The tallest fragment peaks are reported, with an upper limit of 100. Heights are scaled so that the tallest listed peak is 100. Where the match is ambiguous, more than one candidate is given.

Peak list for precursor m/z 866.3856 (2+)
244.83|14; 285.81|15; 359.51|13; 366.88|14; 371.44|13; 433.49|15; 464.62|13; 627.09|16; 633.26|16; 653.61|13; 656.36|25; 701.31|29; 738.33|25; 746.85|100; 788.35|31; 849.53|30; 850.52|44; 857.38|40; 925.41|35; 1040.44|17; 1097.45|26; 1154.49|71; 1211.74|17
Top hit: (pyro)-QQPLQGGDHSGNYGYK
How sure: probable, 90%
Other candidates: none close
Modified residues: cyclisation to pyroglutamate on the N-terminus; Chemical formula: C75H106N22O26; Precursor error: -4.7 ppm; Matched intensity: 62%; Backbone bonds with an ion: 7 of 15; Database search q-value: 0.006; Residues whose order the peaks leave open: Q1-Q2, P3-Q5, G11-K16
Marked peaks:
y6 701.31
y7 +S 788.35
y8 +H 925.41
y9 +D 1040.44
y10 +G 1097.45
y11 +G 1154.49
y14++ +PLQ 746.85
y12-NH3++ 633.26
y14-NH3++ 738.33
precursor-H2O++ 857.38

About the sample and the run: Material from Homo sapiens was analysed. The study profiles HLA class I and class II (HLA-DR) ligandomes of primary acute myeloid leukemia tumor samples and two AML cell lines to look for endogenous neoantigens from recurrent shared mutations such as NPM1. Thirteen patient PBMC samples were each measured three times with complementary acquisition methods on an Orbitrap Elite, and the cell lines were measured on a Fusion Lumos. Digestion protocol: none (no protease). Method used for fragmentation: CID.